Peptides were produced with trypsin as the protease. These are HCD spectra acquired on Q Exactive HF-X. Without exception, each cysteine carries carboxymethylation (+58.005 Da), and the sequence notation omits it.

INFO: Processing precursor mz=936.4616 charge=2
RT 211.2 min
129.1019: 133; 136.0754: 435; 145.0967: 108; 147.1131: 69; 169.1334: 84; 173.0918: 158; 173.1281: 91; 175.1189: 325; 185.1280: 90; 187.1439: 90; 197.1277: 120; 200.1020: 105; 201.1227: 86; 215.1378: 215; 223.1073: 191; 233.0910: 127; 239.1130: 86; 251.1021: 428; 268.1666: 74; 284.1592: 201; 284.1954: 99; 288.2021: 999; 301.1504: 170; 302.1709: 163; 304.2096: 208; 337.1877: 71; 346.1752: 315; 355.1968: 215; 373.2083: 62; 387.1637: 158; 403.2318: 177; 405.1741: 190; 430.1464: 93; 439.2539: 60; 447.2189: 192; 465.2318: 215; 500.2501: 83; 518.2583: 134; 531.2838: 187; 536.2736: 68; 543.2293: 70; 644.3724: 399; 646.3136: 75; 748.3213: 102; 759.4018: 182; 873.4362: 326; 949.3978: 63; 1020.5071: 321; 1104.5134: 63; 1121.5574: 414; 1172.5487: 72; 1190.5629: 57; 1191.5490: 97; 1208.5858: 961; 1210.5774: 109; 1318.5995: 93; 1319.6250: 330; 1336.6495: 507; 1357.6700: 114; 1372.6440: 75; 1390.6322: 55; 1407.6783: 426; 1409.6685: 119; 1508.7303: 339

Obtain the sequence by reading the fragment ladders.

The precursor sits at m/z 936.4616 with charge 2+, so the neutral mass is 1870.909 Da.

Beginning at water plus a proton (19.018), read the y ions from the C-terminus:
y1 175.1189: +156.1011 = R
y2 288.2021: +113.0832 = L/I
y3 403.2318: +115.0297 = D
y4 531.2838: +128.0520 = Q
y5 644.3724: +113.0886 = L/I
y6 759.4018: +115.0294 = D
y7 873.4362: +114.0344 = N
y8 1020.5071: +147.0709 = F
y9 1121.5574: +101.0503 = T
y10 1208.5858: +87.0284 = S
y11 1336.6495: +128.0637 = Q
y12 1407.6783: +71.0288 = A
y13 1508.7303: +101.0520 = T
MH+ - last y ion: 363.19 = a gap that this step does not resolve

Start at 1.007 (a proton) and follow the b series from the N-terminus:
b2 251.1021: +250.0948 = possibly S + Y
b4 465.2318: +214.1297 = possibly L/I + T
b5 536.2736: +71.0418 = A

Joining the ladders at b 251.1021 and y 1508.7303: 113.09 = L/I

Together the steps give (250.0948 Da)LTAQSTFNDLQDLR, with each open stretch written as its mass. Read L as L or I.

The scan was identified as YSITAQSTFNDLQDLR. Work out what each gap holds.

- YS: calculated 250.095, observed 250.0948
Whole peptide: calculated 1870.906 Da, measured 1870.909.

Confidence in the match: high
Peak assignments:
y2	288.20
y10	1208.59
y11	1336.65
immonium Y	136.08
b2	251.10
y12	1407.68
y9	1121.56
y5	644.37
y13	1508.73
y11-NH3	1319.63
y7	873.44
y1	175.12
y8	1020.51
b3-H2O	346.18
b4	465.23
IT internal	215.14
SIT-H2O internal	284.16
b4-H2O	447.22
a2	223.11
y4	531.28
y6	759.40
y3	403.23
TAQ internal	301.15
SIT internal	302.17
TA internal	173.09
b5-H2O	518.26
b2-H2O	233.09
IT-H2O internal	197.13
TA-CO internal	145.10
AQ internal	200.10
y10-NH3	1191.55
SI-CO internal	173.13
IT-CO internal	187.14
SI internal	201.12
b6-H2O	646.31
b5	536.27
y9-NH3	1104.51
SITA internal	373.21
y10-H2O	1190.56